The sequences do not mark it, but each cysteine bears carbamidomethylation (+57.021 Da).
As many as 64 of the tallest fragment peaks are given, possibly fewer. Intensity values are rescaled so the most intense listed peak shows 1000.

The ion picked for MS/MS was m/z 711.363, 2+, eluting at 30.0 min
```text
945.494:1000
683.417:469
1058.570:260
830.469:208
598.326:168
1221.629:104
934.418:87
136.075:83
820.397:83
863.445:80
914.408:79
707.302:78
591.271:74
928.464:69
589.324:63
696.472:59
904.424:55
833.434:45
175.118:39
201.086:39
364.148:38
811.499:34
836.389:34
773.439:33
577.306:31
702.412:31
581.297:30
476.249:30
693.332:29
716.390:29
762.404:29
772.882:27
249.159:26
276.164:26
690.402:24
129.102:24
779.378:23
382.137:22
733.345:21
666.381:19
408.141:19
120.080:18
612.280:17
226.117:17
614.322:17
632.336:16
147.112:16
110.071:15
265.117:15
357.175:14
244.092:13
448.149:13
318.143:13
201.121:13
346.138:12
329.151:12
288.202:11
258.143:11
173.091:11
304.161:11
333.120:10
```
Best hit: EAYIN(deam)GAILAETR
Estimated confidence: very high
Other contenders: n/a
Molecular formula: C62H100N16O22
Explained intensity: 52%
Cleavages seen: 10 of 12
From protein: Uncharacterized protein (PPAR00522_LOCUS13961, A0A7S0YJ41)
Order not shown by the fragments: E1-A2, A10-E11
Annotated peaks:
mz,ion
945.49,y9
1058.57,y10
830.47,y8
1221.63,y11
136.08,Imm-Y
928.46,b9-18
589.32,y5
175.12,y1
201.09,b2
364.15,b3
773.44,y7
702.41,y6
476.25,y4
276.16,y2
357.18,IN(deam)GA internal
244.09,N(deam)GA internal
346.14,b3-18
173.09,a2

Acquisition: Sample: Polytomella sp. SAG 198.80. Proteins were cut into peptides with trypsin. These spectra were measured on Q Exactive HF.